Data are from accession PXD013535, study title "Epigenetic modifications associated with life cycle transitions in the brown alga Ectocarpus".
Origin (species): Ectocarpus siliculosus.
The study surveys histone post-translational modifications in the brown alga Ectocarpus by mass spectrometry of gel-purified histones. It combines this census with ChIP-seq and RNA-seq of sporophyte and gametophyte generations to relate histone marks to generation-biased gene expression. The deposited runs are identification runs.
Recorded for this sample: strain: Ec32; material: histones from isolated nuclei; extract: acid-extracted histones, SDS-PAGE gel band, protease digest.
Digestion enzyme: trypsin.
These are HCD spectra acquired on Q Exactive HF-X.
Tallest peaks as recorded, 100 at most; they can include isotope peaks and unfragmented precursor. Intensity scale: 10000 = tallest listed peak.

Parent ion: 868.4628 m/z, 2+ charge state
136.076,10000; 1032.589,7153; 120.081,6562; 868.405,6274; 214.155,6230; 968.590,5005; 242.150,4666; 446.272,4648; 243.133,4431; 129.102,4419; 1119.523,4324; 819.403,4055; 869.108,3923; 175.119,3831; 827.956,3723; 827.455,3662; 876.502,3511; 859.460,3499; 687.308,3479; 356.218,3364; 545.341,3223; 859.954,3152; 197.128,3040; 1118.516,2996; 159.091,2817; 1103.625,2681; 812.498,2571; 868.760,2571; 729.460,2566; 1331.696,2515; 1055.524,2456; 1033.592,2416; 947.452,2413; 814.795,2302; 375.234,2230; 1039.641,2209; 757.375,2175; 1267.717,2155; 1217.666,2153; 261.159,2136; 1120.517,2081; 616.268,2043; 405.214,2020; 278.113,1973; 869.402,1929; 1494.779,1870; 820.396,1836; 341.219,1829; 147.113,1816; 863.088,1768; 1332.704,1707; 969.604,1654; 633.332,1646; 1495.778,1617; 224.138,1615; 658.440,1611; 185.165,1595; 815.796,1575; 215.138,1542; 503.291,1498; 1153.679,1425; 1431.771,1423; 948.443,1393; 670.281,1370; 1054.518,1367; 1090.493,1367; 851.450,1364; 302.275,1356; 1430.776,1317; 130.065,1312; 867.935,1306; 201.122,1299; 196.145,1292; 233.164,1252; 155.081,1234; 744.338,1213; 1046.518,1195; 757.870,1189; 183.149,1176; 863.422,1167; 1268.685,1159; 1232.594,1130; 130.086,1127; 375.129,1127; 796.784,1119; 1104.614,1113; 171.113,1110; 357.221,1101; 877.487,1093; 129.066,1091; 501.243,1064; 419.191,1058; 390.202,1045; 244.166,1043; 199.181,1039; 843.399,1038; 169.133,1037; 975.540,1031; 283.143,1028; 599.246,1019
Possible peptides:
- QLYNNAGVM(+15.99)ALVASLR | secure
Formula: C75H126N22O23S
Mass error: +1.4 ppm
Intensity explained: 41%
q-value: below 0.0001
Source protein: SPX domain-containing protein (Esi_0070_0005, D8LS38)
Protein's organism: Ectocarpus siliculosus
Measured neutral mass: 1734.911 Da
Residues the ladder does not order: Q1-L2, G7-V8, A10-L11, S14-L15
Fragment matches: 136.076 (immonium Y), 175.119 (y1), 214.155 (a2), 224.138 (b2-H2O), 242.150 (b2), 375.234 (y3), 405.214 (b3), 446.272 (y4), 501.243 (b4-H2O), 545.341 (y5), 616.268 (b5-NH3), 687.308 (b6-NH3), 729.460 (y7), 744.338 (b7-NH3), 812.498 (y8-CH4SO), 843.399 (b8-NH3), 859.460 (p-H2O^2), 859.954 (p-H2O^2 iso1), 876.502 (y8), 968.590 (y10-CH4SO), 1032.589 (y10), 1033.592 (y10 iso1), 1103.625 (y11), 1217.666 (y12), 1267.717 (y13-CH4SO), 1331.696 (y13), 1332.704 (y13 iso1), 1430.776 (y14-CH4SO), 1431.771 (y14-CH4SO iso1), 1494.779 (y14), 1495.778 (y14 iso1)
Likely also present: LELFLPSDYPM(+15.99)APPK [z=2] - 147.113 (y1), 243.133 (b2), 244.166 (y2), 341.219 (y3), 356.218 (b3), 819.403 (y7), 1118.516 (y10)